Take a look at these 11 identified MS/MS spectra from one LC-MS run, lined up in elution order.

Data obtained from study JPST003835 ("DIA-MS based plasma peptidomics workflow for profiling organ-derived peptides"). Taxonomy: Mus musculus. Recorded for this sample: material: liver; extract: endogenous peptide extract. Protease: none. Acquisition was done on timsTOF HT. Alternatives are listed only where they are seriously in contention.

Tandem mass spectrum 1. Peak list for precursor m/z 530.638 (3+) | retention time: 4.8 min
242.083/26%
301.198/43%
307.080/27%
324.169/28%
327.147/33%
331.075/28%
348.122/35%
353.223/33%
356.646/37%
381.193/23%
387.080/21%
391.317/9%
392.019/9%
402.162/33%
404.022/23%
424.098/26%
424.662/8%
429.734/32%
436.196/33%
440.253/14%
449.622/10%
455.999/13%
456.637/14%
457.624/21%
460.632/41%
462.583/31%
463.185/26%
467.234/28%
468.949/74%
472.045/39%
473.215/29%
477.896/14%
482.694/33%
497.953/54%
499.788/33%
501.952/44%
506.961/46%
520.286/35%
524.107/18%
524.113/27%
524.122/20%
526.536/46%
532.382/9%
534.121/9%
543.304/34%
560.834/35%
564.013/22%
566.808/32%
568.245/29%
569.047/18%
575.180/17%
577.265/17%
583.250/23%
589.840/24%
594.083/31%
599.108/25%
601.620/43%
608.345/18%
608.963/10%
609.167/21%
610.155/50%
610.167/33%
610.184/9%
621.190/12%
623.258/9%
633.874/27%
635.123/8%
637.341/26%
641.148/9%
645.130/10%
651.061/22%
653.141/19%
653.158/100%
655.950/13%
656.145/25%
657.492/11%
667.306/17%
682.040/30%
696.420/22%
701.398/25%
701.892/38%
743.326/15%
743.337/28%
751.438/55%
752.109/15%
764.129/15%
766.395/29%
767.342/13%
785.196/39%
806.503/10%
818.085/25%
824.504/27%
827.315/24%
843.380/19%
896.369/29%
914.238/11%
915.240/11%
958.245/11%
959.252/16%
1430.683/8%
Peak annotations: b3 = 324.169, b4 = 381.193, y13++ = 633.874, b13++ = 637.341, b7 = 667.306, y7 = 696.420, b14++ = 701.398, b8 = 766.395, y8 = 824.504
ID: VSHGSAQVKGHGKKVA
P(correct): 0.90

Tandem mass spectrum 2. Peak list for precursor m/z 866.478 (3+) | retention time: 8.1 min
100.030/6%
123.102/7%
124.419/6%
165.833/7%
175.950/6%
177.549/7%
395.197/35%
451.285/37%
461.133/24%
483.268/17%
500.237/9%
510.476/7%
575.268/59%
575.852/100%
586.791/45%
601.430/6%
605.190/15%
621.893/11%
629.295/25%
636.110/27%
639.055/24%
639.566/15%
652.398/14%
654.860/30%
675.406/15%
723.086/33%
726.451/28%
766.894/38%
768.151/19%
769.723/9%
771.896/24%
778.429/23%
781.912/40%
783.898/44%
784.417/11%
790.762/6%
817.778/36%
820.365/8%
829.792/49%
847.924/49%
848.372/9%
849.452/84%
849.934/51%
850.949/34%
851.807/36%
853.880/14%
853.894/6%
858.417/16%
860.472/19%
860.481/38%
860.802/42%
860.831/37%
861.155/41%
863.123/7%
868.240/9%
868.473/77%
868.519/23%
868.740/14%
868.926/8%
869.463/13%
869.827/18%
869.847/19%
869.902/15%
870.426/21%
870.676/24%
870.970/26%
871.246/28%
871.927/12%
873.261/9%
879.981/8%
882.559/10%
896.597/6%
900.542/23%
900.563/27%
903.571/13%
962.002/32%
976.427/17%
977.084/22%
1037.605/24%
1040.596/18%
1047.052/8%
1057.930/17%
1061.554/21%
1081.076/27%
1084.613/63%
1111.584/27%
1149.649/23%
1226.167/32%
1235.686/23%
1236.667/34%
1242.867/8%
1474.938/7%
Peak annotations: b5-H2O = 500.237, y10++ = 575.852, b11-H2O++ = 586.791, y6 = 675.406, b14-H2O++ = 771.896, b15++ = 849.452, p-H2O+++ = 860.472, p-NH3+++ = 860.802, y15++ = 868.519, y8 = 900.542, b17++ = 962.002, y9 = 1037.605, y18++ = 1040.596, b10 = 1061.554, b20-NH3++ = 1111.584, b22++ = 1226.167
ID: LSTESEKSAKEKELHPKTQSVLK
P(correct): 0.90

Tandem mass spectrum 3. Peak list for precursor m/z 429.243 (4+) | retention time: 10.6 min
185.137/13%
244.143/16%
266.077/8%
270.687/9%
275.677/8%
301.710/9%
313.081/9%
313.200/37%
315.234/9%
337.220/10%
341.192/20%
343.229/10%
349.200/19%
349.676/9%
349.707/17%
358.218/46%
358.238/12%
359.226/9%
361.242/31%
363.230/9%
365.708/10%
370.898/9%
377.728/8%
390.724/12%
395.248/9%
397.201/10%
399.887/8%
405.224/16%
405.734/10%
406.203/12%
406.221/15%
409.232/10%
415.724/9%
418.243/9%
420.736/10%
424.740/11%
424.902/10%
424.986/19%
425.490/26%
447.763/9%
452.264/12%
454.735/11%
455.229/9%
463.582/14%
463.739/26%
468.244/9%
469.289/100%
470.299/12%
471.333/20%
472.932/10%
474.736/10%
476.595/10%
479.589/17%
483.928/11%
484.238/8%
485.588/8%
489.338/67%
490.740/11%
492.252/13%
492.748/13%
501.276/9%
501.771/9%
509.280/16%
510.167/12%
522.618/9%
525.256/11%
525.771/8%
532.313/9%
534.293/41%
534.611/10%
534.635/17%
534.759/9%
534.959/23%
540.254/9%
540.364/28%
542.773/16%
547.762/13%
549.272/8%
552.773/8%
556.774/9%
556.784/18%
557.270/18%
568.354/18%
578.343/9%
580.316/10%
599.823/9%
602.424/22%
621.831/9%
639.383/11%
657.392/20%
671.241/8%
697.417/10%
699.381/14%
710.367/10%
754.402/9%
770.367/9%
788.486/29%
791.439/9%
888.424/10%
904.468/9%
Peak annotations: b2 = 244.143, b5-H2O++ = 275.677, y5++ = 301.710, a3 = 313.200, b3 = 341.192, y3-H2O = 343.229, b6++ = 349.200, y3 = 361.242, b7++ = 406.221, p-H2O++++ = 424.740, p-NH3++++ = 424.986, y8++ = 452.264, b8-H2O++ = 454.735, b8-NH3++ = 455.229, b8++ = 463.739, b4 = 469.289, y4-H2O = 471.333, b13+++ = 485.588, y4 = 489.338, b9++ = 492.252, b9++ isotope = 492.748, y9++ = 509.280, a5 = 540.364, b10-H2O++ = 547.762, b10++ = 556.774, b5 = 568.354, y5 = 602.424, y7 = 788.486
ID: RSPKVENDGELKTKL
P(correct): 0.99

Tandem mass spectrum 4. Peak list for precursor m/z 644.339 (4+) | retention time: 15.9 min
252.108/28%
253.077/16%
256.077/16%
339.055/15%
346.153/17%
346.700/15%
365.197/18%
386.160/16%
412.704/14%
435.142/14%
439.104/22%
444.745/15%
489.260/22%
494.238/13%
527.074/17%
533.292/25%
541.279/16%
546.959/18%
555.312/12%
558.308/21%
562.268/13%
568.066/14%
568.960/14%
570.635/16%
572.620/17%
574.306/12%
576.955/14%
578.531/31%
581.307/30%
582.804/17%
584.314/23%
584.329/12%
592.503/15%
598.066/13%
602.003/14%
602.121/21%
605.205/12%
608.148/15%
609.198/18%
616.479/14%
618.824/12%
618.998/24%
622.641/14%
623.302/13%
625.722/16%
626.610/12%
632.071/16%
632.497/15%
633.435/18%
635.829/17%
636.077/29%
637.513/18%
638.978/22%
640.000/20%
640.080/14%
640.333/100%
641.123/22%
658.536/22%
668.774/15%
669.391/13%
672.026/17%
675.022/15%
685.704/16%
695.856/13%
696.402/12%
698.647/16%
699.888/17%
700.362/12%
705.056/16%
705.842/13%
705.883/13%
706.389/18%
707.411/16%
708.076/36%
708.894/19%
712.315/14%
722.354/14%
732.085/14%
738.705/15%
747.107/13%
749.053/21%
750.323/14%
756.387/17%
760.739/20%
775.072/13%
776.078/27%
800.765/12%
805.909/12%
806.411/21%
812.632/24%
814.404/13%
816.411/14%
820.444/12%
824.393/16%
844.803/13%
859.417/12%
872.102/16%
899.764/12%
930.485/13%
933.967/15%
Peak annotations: b2 = 252.108, b3 = 365.197, b7++ = 412.704, b4 = 494.238, b9++ = 533.292, y10-NH3++ = 581.307, y15+++ = 584.314, p-NH3++++ = 640.080, y20+++ = 775.072, b7 = 824.393, b16++ = 933.967
ID: NHLEKSDLKEDSVEELKKRYGG
P(correct): 0.90

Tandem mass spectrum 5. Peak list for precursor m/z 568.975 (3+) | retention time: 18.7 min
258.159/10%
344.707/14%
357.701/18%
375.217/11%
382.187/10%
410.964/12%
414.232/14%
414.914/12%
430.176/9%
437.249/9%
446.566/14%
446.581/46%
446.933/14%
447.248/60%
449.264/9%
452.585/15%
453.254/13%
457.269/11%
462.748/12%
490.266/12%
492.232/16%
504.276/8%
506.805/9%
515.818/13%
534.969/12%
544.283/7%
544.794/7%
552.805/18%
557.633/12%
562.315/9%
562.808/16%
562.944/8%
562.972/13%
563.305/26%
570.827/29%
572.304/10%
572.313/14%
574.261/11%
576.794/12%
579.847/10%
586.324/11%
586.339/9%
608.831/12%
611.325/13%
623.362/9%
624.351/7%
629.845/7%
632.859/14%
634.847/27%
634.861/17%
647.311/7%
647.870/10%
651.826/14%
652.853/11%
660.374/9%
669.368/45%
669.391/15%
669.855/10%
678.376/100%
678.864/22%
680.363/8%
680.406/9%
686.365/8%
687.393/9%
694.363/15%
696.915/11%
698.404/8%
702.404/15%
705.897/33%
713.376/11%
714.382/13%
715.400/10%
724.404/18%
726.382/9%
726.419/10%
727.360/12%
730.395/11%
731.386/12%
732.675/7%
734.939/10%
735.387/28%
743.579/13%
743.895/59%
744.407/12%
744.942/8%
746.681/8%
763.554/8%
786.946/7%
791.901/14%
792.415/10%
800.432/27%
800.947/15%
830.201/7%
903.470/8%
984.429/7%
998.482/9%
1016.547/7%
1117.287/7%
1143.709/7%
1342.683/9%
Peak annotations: b2 = 258.159, b6++ = 357.701, b8++ = 457.269, b9++ = 506.805, b10-NH3++ = 562.315, p-H2O+++ = 562.972, p-NH3+++ = 563.305, b10++ = 570.827, b5 = 586.324, b11++ = 634.861, b12-H2O++ = 669.368, b12-NH3++ = 669.855, b12++ = 678.376, b6 = 714.382, b13-NH3++ = 735.387, b13++ = 743.895, b14++ = 800.432
ID: TRQSLQKAVQQSMLS
P(correct): 0.99

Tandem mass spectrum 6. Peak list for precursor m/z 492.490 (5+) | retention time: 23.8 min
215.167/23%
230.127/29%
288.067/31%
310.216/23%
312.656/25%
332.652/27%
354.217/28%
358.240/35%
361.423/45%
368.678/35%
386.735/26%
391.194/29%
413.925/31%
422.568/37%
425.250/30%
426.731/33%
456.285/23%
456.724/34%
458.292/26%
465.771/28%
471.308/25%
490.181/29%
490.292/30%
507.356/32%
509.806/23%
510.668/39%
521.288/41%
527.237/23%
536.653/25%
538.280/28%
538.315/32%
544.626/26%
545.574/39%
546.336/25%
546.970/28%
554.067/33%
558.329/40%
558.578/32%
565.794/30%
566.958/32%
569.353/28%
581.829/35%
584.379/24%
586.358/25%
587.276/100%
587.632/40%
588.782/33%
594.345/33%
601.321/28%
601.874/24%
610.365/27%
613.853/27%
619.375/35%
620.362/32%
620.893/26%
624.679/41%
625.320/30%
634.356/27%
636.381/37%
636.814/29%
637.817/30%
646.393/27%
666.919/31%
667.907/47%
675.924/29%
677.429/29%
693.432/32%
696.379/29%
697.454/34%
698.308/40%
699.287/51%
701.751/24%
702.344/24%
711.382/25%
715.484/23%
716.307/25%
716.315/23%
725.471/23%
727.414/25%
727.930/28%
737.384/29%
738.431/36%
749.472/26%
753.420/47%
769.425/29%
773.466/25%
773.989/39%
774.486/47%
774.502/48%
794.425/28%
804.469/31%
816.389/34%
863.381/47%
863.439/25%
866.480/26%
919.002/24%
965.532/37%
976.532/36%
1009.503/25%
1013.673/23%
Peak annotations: y6++ = 358.240, b8++ = 456.724, y11++ = 619.375, y12-H2O++ = 666.919, y12++ = 675.924, y6-H2O = 697.454, y6 = 715.484, y13++ = 725.471, y14++ = 773.989, y14++ isotope = 774.486, b9 = 1009.503, y9 = 1013.673
ID: VEQMRNGPPVIHSGIKDLKVLK
P(correct): 0.90

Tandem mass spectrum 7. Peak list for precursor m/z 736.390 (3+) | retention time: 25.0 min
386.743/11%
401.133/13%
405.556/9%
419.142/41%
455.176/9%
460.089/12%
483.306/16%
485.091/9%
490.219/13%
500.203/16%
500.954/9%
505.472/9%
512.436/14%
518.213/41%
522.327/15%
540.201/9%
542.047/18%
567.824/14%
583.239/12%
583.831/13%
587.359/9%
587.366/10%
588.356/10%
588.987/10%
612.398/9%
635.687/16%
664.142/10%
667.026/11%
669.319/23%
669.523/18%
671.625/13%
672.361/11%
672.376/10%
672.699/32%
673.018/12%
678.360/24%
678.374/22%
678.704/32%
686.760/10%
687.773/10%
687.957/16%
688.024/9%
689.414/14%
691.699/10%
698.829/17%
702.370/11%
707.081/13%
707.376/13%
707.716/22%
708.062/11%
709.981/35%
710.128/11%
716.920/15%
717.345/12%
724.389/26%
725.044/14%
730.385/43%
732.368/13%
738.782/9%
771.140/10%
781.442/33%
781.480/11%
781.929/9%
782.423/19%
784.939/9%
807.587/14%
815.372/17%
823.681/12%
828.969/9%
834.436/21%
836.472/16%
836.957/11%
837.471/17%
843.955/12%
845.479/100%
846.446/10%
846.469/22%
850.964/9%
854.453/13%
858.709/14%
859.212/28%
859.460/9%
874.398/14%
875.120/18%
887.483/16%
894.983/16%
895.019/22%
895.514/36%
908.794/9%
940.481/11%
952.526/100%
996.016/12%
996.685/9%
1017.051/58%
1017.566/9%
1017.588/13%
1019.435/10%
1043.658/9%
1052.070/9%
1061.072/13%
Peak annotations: b4-H2O = 401.133, b4 = 419.142, y4 = 483.306, a5 = 490.219, b5-H2O = 500.203, b5 = 518.213, y8++ = 522.327, y17+++ = 707.376, y17+++ isotope = 707.716, y11++ = 716.920, p-H2O+++ = 730.385, y12++ = 781.442, y13-H2O++ = 836.472, y13-NH3++ = 836.957, y13++ = 845.479, y14++ = 895.019, y14++ isotope = 895.514, y15++ = 952.526, y16++ = 1017.051, y8 = 1043.658
ID: SSEDVQEFLEIYRKHKAK
P(correct): 0.90

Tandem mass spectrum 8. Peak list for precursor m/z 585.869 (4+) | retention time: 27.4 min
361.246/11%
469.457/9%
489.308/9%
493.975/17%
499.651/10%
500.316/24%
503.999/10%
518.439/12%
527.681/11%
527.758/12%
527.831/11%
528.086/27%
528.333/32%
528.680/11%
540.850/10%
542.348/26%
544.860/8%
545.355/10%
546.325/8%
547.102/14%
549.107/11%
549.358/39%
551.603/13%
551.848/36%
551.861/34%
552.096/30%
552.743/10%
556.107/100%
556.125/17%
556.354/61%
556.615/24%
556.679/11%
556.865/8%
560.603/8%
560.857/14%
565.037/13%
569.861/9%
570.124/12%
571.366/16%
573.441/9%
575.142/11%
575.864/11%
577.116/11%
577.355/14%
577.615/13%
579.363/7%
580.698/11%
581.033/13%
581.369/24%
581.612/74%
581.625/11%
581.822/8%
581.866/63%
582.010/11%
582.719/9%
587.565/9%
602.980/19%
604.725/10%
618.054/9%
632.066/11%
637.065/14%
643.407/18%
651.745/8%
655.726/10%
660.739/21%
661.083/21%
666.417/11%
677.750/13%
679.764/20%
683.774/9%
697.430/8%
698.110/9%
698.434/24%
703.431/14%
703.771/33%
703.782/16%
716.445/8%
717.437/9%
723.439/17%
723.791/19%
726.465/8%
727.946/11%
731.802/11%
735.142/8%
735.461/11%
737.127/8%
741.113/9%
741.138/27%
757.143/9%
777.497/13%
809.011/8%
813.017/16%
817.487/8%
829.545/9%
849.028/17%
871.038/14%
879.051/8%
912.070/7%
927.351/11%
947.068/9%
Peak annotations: y3 = 361.246, y4 = 489.308, b13+++ = 499.651, b14+++ = 542.348, b10-H2O++ = 575.864, p-H2O++++ = 581.369, p-NH3++++ = 581.612, p-H2O++++ isotope = 581.625, p-NH3++++ isotope = 581.866, y15+++ = 604.725, b16+++ = 618.054, y11++ = 643.407, b17+++ = 660.739, b18+++ = 703.431, b18+++ isotope = 703.771, b19+++ = 741.138, y19+++ = 757.143, b14++ = 813.017
ID: ATLKDITRRLKSIKNIQKIT
P(correct): 0.90

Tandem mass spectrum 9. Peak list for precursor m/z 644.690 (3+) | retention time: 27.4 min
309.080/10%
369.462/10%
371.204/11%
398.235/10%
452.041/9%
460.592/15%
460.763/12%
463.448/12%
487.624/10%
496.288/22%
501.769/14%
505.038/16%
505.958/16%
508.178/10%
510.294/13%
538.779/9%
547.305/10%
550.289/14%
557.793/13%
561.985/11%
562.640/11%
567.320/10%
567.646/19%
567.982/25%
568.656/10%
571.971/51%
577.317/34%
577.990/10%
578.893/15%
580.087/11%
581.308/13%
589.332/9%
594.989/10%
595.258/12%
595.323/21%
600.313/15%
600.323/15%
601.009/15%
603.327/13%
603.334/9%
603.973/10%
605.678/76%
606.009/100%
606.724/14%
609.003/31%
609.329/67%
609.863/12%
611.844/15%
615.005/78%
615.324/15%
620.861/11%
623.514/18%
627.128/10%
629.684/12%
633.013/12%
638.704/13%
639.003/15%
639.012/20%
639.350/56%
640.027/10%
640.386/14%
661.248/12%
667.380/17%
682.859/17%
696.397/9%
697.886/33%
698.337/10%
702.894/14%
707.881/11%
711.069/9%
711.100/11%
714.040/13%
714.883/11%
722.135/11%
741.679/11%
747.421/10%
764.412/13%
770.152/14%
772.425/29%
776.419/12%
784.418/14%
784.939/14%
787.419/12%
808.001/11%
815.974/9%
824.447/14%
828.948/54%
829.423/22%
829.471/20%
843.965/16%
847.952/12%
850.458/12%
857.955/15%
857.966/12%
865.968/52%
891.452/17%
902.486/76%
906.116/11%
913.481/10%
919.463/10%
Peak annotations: b7++ = 460.763, b8-NH3++ = 501.769, b8++ = 510.294, b9++ = 567.320, y5 = 600.313, p-NH3+++ = 639.012, y12++ = 697.886, y13++ = 747.421, b13++ = 772.425, y14++ = 828.948, y15++ = 902.486, y8 = 913.481
ID: KFYVREPVNAKPNWLA
P(correct): 0.99

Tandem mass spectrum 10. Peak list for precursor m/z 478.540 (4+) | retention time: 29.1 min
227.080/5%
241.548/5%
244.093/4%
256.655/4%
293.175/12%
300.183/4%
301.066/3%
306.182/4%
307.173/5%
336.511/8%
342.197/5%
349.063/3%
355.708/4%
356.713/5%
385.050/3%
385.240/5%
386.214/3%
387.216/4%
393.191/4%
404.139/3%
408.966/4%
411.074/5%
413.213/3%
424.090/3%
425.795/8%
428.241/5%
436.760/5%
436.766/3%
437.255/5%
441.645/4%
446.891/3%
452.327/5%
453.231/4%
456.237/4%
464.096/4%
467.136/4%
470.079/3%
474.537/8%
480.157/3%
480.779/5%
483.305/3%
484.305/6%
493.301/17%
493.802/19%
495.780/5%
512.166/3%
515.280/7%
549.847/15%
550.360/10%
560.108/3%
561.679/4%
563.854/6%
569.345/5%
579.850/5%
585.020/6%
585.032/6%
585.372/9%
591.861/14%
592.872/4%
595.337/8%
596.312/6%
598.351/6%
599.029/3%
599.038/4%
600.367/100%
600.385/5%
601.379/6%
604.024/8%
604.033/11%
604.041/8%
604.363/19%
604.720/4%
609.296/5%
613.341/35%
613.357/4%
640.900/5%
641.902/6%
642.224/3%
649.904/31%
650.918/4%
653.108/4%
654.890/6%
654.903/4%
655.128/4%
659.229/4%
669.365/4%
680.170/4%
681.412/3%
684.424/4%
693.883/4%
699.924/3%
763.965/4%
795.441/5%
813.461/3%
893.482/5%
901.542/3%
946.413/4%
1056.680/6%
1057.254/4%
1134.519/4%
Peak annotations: internal NE = 244.093, b6++ = 307.173, b7++ = 356.713, b4 = 386.214, y7-NH3++ = 428.241, y7++ = 436.760, internal RQVV = 483.305, y8++ = 493.301, y8++ isotope = 493.802, y9++ = 549.847, y15+++ = 585.020, y10-NH3++ = 591.861, b6-H2O = 595.337, b6-NH3 = 596.312, y10++ = 600.367, y16+++ = 604.033, y16+++ isotope = 604.363, b6 = 613.341, y11-H2O++ = 640.900, y11++ = 649.904, b8-H2O = 795.441, b8 = 813.461
ID: TGARQVVTLLNELKRRG
P(correct): 0.99

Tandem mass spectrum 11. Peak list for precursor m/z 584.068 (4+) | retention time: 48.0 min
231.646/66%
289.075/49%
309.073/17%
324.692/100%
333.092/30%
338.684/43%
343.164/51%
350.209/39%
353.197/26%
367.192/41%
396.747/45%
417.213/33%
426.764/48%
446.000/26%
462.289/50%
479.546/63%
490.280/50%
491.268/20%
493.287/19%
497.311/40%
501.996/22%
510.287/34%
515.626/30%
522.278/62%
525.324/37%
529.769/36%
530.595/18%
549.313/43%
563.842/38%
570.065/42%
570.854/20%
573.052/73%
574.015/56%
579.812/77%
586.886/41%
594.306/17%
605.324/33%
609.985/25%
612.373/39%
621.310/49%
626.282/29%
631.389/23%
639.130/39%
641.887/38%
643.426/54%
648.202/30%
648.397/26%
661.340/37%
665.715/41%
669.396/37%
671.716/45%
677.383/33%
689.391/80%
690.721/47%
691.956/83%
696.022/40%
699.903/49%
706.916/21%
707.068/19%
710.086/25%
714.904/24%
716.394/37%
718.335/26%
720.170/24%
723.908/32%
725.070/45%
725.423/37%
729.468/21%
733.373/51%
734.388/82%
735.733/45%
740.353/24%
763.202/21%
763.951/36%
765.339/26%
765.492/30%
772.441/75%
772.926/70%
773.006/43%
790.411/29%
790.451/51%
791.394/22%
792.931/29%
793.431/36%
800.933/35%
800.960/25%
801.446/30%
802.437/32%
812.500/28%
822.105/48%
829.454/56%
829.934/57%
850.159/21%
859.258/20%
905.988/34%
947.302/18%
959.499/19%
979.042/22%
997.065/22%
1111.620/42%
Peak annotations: b5++ = 338.684, b6++ = 367.192, b4 = 490.280, p-NH3++++ = 579.812, b17+++ = 671.716, b18+++ = 690.721, y6 = 718.335, y12++ = 723.908, b6 = 733.373, y13++ = 772.441, b7 = 790.411, y14++ = 800.933, y15++ = 829.454, y8 = 959.499
ID: LRGYWGGPAFLRKLFHLGMN
P(correct): 0.90